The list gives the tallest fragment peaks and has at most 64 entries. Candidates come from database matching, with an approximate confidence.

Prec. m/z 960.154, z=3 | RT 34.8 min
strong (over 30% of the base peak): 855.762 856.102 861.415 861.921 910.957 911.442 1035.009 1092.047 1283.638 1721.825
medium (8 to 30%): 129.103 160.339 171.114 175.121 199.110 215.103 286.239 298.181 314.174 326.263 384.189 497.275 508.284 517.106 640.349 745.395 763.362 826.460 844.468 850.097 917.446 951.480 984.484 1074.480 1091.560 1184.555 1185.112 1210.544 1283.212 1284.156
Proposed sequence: VDVPTGQLTFVPVTVDHYTEGDAYVR (very likely)
Modified residues: none; Explained intensity: 61%; Precursor neutral mass: 2877.440 Da
Fragment ions: y1 +R (175.121); y4 +AYV (508.284); y10 (1210.544); y13++ +TVD (763.362); y15 +PV (1721.825); y15++ (861.415); y16++ +V (910.957); y17++ +F (984.484); y18++ +T (1035.009); y19++ +L (1091.560); y23+++ (855.762); b2 +VD (215.103); b3 +V (314.174); int VPT (298.181); int PTGQ (384.189); int PTGQL (497.275); y23+++ M+1 (856.102); y15++ M+1 (861.921)

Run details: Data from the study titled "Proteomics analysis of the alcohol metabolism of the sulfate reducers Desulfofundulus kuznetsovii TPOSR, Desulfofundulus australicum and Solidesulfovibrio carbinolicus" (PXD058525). Recorded for this sample: material: cells; genotype: wild type; treatment: electron donor: ethanol; dose: 20 mM; medium: sulfate basal medium with cobalt and vitamin B12; time: mid-exponential phase. Digestion: trypsin. Instrument and fragmentation method: Orbitrap Exploris 480, HCD.